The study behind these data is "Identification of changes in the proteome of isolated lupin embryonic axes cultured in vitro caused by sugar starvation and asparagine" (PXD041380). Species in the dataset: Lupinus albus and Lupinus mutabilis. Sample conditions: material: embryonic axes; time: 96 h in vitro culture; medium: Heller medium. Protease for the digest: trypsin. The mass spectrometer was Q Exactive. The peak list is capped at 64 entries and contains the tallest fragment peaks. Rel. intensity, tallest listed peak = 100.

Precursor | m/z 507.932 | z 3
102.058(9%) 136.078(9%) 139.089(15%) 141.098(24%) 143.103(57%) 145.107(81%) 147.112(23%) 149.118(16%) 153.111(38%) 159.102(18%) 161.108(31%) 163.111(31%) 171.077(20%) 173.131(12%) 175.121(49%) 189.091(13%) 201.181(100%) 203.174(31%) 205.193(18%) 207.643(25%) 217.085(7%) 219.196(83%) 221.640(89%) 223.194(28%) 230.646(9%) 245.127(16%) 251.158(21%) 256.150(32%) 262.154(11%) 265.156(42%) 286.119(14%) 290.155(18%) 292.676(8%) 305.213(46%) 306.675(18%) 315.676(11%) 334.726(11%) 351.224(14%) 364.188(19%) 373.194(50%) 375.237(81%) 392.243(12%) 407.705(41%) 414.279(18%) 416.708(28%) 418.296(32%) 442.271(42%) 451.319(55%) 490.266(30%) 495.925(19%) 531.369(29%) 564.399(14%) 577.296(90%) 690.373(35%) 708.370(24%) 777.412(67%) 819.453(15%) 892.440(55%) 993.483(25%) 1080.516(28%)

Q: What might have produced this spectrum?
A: [iTRAQ8plex]-HSTDSLSDLSR (prob. 99%)

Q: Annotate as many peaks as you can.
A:
175.121	y1
262.154	y2
375.237	y3
490.266	y4
577.296	y5
690.373	y6
777.412	y7
892.440	y8
993.483	y9
1080.516	y10
442.271	b1
221.640	b1^2
265.156	b2^2
315.676	b3^2
373.194	b4^2
416.708	b5^2
245.127	y2-NH3
256.150	b2-H2O^2
306.675	b3-H2O^2
364.188	b4-H2O^2
407.705	b5-H2O^2
414.279	a1
305.213	cleaved tag

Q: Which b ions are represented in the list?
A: b1, b2, b3, b4 and b5.

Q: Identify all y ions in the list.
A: y1, y2, y3, y4, y5, y6, y7, y8, y9 and y10.

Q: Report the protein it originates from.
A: Putative PH domain-containing protein (Lalb_Chr02g0152561, A0A6A4R1Z3, Lupinus albus), residues 252 to 262; it is shared, with other genes numbering 1.

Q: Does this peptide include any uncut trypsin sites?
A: It has none.